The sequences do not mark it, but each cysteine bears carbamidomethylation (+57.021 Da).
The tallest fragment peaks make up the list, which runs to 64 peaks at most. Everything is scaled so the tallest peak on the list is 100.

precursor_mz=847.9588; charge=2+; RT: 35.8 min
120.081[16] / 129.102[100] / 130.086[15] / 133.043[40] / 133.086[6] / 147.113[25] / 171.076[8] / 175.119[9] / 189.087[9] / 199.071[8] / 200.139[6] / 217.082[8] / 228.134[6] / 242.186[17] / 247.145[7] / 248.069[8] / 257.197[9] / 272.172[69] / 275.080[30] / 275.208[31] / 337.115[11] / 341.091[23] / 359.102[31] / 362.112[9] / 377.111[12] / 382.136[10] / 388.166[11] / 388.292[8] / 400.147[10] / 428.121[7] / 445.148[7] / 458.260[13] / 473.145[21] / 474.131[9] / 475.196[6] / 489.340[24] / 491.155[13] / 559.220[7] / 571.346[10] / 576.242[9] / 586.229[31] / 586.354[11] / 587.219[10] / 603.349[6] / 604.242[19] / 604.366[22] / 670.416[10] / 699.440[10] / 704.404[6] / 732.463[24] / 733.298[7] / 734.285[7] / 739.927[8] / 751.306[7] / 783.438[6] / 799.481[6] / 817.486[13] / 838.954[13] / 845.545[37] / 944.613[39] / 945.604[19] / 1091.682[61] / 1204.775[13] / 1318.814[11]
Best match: ESCNLFVLKDTLKK
Assignment confidence: near certain, 99%
Modified residues: only the fixed ones; Elemental formula: C75H127N19O23S; Theoretical neutral mass: 1693.9073 Da; Share of listed intensity explained: 76%; Bond coverage: 13 of 13; Protein's organism: Homo sapiens; Order not fixed by the main ion series: none
Peak assignments: 129.102 y1-H2O; 1091.682 y9; 133.043 imm. C(cam); 944.613 y8; 845.545 y7; 275.208 y2; 586.229 b5-H2O; 359.102 b3-H2O; 275.080 CN internal; 147.113 y1; 732.463 y6; 489.340 y4; 604.366 y5; 473.145 b4-H2O; 604.242 b5; 242.186 LK internal; 120.081 imm. F; 130.086 y1-NH3; 1204.775 y10; 491.155 b4; 838.954 precursor-H2O++; 458.260 LKDT internal; 377.111 b3; 586.354 y5-H2O; 388.166 CNL internal; 1318.814 y11; 257.197 y2-H2O; 576.242 a5; 474.131 b4-NH3; 189.087 a2; 362.112 SCN internal; 199.071 b2-H2O; 217.082 b2; 739.927 y12++; 388.292 y3; 248.069 SC internal; 247.145 FV internal; 733.298 b6-H2O; 751.306 b6; 734.285 b6-NH3; 228.134 NL internal; 475.196 SCNL internal; 783.438 y13++; 200.139 NL-CO internal

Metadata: The specimen is from Homo sapiens. Sample conditions: strain: primary adipose-derived stem cells; medium: StemPro E8 serum- and albumin-free medium; time: 24 h preconditioning; method: nanoUPLC C18 reversed phase, Q Exactive Plus, positive mode, label-free. Digestion protease: trypsin. Fragment ions were generated by HCD.